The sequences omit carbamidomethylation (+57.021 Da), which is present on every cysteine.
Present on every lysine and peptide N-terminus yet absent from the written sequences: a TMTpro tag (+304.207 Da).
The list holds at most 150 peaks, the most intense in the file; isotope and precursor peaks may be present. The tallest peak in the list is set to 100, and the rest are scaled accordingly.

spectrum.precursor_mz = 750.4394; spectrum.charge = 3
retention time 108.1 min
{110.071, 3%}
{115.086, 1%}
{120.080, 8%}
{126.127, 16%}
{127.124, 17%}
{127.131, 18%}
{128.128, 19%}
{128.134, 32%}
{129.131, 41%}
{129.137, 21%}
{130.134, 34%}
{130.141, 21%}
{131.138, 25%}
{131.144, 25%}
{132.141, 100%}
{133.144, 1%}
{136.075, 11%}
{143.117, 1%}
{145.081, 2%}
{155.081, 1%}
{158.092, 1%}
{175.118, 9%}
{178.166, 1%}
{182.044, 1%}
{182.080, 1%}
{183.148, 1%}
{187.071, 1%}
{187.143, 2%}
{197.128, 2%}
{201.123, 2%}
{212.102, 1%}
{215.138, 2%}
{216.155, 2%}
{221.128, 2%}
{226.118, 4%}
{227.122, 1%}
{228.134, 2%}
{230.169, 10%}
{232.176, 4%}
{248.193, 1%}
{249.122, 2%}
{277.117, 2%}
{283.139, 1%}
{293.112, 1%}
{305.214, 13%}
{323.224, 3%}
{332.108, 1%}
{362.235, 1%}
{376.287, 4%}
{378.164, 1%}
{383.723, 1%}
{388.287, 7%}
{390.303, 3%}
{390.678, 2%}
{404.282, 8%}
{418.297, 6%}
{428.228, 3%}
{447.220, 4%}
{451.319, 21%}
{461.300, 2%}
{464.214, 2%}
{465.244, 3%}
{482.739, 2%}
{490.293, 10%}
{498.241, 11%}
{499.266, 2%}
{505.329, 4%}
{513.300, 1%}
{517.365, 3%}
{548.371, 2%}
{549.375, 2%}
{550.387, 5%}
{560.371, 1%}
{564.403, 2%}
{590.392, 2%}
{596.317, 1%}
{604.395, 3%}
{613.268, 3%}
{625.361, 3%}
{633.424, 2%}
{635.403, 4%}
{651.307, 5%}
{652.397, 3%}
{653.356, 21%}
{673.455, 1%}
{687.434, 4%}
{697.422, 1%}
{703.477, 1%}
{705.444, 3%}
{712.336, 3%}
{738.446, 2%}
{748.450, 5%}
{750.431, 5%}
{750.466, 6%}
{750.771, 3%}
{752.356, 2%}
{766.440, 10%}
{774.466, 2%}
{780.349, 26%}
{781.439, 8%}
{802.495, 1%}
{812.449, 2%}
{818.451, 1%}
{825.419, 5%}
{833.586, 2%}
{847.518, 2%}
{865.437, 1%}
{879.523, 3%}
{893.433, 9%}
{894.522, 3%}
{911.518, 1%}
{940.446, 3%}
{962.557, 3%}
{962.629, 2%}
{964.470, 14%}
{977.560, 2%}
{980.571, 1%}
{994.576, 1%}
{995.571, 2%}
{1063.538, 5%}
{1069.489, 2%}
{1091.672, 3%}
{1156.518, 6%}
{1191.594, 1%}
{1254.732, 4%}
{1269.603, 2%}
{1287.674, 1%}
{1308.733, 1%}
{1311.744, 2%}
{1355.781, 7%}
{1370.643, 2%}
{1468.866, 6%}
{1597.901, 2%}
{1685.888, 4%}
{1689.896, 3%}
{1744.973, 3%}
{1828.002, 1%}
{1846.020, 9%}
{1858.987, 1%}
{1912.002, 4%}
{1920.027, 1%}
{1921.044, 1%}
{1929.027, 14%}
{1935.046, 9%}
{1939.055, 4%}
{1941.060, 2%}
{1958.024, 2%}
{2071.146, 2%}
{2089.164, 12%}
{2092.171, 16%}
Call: VTFELTYEELLKR
Estimated confidence: near certain
Formula: C92[13C]14H171N19[15N]4O29
Calculated monoisotopic mass: 2248.2964 Da
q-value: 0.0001
Order not fixed by the main ion series: L10-K12
Explained peaks:
120.08 imm(F)
126.13 reporter
127.12 reporter
127.13 reporter
128.13 reporter
128.13 reporter
129.13 reporter
129.14 reporter
130.13 reporter
130.14 reporter
131.14 reporter
131.14 reporter
132.14 reporter
133.14 reporter
136.08 imm(Y)
158.09 y1-17
175.12 y1
305.21 whole tag
376.29 a1
378.16 internal TFE
404.28 b1
505.33 b2
590.39 y2-17
652.40 b3
703.48 y3-17
781.44 b4
833.59 y4
894.52 b5
962.63 y5
977.56 b6-18
995.57 b6
1091.67 y6
1254.73 y7
1287.67 b8
1355.78 y8
1468.87 y9
1597.90 y10
1744.97 y11
1828.00 y12-18
1846.02 y12
Probably co-isolated: CGEEIAVQFVDM(ox)VK [z=3] - y1 451.32, y2 550.39, b3 651.31, y3 697.42, b4 780.35, y4 812.45, b5 893.43, y5 911.52, b6 964.47, b7 1063.54, b8 1191.59

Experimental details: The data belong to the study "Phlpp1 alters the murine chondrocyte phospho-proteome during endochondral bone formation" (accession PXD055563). The material is from Mus musculus. The sample: material: chondrocytes; extract: total protein (unenriched); fraction: 11. The peptides result from digestion with trypsin. What were the spectra measured on? Orbitrap Fusion Lumos.